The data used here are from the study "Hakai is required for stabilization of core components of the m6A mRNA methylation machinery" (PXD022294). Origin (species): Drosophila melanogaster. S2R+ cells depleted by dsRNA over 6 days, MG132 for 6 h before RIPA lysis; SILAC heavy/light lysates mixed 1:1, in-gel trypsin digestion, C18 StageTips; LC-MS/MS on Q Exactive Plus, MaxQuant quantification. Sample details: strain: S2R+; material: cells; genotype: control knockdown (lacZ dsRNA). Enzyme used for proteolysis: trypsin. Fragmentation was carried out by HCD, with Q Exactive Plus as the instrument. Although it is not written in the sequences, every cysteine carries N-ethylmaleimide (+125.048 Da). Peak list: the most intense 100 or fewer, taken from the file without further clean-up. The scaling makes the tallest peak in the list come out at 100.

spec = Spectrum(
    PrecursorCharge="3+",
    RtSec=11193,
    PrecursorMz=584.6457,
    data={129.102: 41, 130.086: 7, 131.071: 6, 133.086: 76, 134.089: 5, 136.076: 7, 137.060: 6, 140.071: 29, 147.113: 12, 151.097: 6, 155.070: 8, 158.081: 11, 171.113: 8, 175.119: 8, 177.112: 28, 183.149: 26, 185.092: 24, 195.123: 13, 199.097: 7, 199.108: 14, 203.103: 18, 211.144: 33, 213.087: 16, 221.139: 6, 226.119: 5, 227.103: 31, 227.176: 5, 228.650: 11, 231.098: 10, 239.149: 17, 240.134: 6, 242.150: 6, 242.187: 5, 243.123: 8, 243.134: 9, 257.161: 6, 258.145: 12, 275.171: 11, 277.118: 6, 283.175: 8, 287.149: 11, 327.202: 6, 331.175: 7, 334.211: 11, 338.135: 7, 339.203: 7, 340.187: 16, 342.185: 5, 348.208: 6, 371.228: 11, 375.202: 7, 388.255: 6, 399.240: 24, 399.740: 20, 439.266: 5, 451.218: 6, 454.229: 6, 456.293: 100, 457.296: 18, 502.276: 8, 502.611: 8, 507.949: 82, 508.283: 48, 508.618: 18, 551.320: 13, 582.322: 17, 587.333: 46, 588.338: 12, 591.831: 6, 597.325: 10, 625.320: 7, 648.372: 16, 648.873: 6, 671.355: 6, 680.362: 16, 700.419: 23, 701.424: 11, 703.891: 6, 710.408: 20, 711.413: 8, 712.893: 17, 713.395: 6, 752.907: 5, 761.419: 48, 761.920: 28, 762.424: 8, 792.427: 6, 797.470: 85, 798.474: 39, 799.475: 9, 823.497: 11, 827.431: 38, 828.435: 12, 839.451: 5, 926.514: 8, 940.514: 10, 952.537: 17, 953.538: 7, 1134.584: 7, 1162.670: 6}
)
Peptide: ETPELNKIFEYIQK
Match probability: 0.99
Theoretical neutral mass: 1750.9142 Da | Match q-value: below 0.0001 | Protein match: Cullin-associated NEDD8-dissociated protein 1 (Cand1, Q9VKY2) | Protein positions: 1220-1233
Fragment ions: y12^3 507.949, y12^3 iso1 508.283, y12^2 761.419, y1-H2O 129.102, y6 827.431, y12^2 iso1 761.920, a2 203.103, y12^3 iso2 508.618, internal PELNK 582.322, y11^2 712.893, y5 680.362, y10^2 648.372, b2-H2O 213.087, internal PEL 340.187, y4 551.320, y1 147.113, y2-NH3 258.145, y6 iso1 828.435, y2 275.171, y3-NH3 371.228, y7 940.514, b2 231.098, y12^2 iso2 762.424, y1-NH3 130.086, immonium Y 136.076, y11^2 iso1 713.395, internal PELN 454.229, y2-H2O 257.161, y9^2 591.831, y3 388.255, y11-H2O^2 703.891, y10^2 iso1 648.873, y12-NH3^2 752.907